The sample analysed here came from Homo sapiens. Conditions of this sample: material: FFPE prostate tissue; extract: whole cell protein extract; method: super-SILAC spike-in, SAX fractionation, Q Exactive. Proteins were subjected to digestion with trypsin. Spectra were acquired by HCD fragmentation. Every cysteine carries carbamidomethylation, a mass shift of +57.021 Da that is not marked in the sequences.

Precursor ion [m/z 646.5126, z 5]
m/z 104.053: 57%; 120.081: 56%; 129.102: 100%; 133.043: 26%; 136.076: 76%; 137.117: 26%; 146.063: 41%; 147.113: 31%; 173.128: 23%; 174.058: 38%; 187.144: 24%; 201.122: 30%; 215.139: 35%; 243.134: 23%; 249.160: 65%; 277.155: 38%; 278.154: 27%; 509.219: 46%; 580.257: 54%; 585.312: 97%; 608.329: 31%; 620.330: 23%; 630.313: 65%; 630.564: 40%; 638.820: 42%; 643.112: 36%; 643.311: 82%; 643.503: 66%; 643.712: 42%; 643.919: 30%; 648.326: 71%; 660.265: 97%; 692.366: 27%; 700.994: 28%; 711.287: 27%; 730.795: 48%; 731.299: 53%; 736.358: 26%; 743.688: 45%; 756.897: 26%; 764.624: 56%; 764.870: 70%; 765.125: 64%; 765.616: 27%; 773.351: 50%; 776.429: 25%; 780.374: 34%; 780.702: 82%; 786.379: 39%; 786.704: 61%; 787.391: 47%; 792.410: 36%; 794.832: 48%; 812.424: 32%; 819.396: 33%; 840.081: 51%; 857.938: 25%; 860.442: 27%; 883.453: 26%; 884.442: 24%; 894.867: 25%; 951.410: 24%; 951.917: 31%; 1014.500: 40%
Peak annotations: 129.102 y1-H2O | 660.265 b5 | 643.311 precursor-NH3^5 13C | 136.076 Y immonium | 104.053 M immonium | 580.257 y5 | 731.299 y12++ 13C | 840.081 b21+++ | 773.351 b6 | 794.832 y13++ | 730.795 y12++ | 509.219 y4 | 743.688 y19+++ | 146.063 a1 | 786.379 y20+++ | 174.058 b1 | 643.112 precursor-NH3^5 | 819.396 y21+++ | 812.424 b14-NH3++ | 147.113 y1 | 951.917 y16++ 13C | 700.994 y18+++ | 278.154 y2 | 133.043 C(cam) immonium | 894.867 y15++ | 951.410 y16++
Call: (+42.01)-MDKNELVQKAKLAEQAERYDDMAACMK (very strong)
Formula: C134H222N38O46S4
Bonds covered: 15 of 26
From protein: 14-3-3 protein zeta/delta (YWHAZ, P63104)
Taxon: Homo sapiens
Neutral mass: 3227.527 Da
Residues the ladder does not order: D2-E5, A10-K11, A13-E14, A16-D21, A24-C25